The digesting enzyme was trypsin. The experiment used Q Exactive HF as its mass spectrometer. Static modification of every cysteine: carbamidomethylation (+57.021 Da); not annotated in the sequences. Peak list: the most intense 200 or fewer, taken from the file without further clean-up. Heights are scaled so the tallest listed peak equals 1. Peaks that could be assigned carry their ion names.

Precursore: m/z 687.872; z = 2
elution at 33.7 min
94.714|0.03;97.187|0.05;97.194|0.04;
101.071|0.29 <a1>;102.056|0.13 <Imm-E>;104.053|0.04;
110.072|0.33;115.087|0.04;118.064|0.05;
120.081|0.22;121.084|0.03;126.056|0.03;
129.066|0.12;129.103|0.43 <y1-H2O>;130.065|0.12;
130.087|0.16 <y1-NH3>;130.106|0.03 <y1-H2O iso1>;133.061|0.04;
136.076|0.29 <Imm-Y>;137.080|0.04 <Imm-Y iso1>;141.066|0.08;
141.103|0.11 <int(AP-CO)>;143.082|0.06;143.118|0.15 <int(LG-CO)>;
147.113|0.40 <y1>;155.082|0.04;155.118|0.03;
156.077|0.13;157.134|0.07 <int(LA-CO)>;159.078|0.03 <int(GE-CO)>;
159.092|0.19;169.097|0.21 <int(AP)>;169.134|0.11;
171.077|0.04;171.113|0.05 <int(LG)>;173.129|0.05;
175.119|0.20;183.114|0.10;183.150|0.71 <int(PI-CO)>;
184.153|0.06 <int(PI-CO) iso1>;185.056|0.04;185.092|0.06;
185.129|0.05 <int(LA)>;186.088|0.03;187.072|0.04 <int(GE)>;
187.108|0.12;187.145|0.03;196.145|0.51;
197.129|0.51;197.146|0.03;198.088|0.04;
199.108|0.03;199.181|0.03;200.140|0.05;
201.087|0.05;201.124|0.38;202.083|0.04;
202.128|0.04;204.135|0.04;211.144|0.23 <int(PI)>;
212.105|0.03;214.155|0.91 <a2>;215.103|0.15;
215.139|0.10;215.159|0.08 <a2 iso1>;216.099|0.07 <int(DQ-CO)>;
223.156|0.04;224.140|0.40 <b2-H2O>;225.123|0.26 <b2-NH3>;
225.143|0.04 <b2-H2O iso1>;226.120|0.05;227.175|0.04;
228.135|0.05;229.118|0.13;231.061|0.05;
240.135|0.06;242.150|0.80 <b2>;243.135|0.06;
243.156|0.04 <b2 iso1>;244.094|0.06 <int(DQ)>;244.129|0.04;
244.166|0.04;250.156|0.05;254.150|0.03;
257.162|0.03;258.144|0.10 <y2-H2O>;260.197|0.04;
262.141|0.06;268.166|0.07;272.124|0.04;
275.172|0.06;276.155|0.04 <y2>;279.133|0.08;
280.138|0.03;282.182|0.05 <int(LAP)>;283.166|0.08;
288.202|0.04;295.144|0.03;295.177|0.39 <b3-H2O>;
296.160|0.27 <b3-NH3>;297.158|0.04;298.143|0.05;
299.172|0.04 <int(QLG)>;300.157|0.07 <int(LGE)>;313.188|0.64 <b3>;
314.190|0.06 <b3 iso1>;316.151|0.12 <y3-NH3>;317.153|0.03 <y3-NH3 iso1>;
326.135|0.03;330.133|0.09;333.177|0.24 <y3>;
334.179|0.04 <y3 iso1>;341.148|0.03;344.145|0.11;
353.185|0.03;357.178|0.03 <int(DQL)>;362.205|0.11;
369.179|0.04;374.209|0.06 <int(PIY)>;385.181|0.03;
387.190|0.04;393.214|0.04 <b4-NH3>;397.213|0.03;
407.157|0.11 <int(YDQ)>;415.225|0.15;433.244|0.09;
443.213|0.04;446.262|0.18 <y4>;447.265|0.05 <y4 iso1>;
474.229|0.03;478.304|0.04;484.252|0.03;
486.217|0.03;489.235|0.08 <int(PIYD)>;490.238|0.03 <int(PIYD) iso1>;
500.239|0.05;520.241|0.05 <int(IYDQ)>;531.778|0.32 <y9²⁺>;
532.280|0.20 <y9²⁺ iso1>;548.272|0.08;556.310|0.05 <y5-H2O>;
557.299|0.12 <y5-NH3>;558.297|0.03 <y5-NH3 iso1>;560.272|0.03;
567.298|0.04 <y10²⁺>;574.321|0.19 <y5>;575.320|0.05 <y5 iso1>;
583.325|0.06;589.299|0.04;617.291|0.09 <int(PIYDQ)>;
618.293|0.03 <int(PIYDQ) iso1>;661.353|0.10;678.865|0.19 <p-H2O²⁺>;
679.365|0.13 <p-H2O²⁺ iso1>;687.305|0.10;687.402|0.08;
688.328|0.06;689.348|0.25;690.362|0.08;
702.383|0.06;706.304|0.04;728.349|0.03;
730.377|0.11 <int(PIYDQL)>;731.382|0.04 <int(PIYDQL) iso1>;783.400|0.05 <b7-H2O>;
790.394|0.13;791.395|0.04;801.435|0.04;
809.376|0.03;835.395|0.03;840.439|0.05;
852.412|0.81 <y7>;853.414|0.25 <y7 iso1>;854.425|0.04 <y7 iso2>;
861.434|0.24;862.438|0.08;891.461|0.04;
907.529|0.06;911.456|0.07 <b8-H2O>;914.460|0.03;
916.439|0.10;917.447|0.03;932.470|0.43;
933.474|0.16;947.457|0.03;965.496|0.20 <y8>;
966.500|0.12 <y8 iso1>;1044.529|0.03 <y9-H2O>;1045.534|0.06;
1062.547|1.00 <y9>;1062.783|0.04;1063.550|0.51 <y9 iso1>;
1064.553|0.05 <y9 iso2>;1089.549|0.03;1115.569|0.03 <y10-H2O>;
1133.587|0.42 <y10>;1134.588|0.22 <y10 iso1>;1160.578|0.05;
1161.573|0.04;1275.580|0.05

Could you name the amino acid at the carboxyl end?
Lysine, i.e. K.

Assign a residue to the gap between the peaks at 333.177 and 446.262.
Peak-to-peak difference 113.085; matches leucine or isoleucine (L/I), residue mass 113.084.

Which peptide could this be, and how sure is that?
1. QLAPIYDQLGEK, 99%